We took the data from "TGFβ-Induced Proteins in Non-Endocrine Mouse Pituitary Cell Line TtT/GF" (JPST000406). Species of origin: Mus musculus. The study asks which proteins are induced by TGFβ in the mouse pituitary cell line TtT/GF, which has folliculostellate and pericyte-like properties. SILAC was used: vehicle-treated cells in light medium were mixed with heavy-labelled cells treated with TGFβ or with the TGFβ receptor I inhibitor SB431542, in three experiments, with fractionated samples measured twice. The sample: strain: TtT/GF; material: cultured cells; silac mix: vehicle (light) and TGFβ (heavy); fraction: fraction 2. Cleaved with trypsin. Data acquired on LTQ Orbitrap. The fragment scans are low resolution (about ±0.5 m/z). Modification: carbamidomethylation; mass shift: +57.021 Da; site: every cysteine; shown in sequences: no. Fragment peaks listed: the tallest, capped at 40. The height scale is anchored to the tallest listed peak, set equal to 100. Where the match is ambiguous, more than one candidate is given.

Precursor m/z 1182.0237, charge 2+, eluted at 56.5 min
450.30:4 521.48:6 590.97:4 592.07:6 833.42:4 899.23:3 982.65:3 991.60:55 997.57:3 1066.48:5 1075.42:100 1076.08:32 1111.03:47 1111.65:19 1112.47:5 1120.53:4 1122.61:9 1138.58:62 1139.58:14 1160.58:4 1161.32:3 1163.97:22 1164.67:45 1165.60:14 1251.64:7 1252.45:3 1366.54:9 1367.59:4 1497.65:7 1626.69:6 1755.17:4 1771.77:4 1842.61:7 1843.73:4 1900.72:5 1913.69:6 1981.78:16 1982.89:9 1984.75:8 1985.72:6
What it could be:
1. AAAPAPEEEMDECEQALAAEPK(+6.02) [confident, 98%]
Elemental formula: C91[13C]6H153N25O39S2; Mass error: -3.0 ppm; Explained intensity: 56%; Backbone bonds with an ion: 12 of 21; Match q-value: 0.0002; Protein: Elongation factor 1-gamma (Eef1g, Q9D8N0)
Fragment ions:
1075.42 → y(19)++
991.60 → y(17)++
1111.03 → y(20)++
1981.78 → y(17)
1366.54 → y(12)
1122.61 → y(10)
1982.89 → y(17) 13C
1984.75 → b(19)
1842.61 → b(17)
1251.64 → y(11)
1497.65 → y(13)
1985.72 → b(19) 13C
521.48 → y(5)
1626.69 → y(14)
1913.69 → b(18)
1066.48 → y(19)-H2O++
833.42 → y(8)
450.30 → y(4)
1843.73 → b(17) 13C
1367.59 → y(12) 13C
997.57 → b(10)
1252.45 → y(11) 13C